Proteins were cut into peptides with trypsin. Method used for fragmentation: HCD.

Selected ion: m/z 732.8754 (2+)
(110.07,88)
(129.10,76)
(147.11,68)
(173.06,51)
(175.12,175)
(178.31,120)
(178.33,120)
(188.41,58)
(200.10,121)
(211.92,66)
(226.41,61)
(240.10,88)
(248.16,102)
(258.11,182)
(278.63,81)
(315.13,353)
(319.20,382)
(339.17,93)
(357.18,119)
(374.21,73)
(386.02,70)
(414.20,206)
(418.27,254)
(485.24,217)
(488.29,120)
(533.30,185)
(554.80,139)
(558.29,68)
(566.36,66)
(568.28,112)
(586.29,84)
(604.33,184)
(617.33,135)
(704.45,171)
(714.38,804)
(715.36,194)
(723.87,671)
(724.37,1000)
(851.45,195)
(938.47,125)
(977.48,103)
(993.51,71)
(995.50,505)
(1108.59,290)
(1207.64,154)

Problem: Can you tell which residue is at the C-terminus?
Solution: R, that is, arginine.

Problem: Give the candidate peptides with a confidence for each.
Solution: {"QEVLGSHPEALER": "very strong"}

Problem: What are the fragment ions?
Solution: 110.07 is immonium H; 175.12 is y1; 240.10 is b2-H2O; 258.11 is b2; 339.17 is b3-H2O; 357.18 is b3; 488.29 is y4; 554.80 is y10²⁺; 604.33 is y11²⁺; 617.33 is y5; 714.38 is y6; 723.87 is precursor-H2O²⁺; 724.37 is precursor-NH3²⁺; 851.45 is y7; 938.47 is y8; 977.48 is b9; 995.50 is y9; 1108.59 is y10; 1207.64 is y11

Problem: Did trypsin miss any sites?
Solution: Missed cleavages: none.

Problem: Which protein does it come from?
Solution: Glutathione synthetase (AAT19DRAFT_9929, A0A2T0A1D6, Rhodotorula toruloides), residues 327 to 339; it is shared, with other genes numbering 1.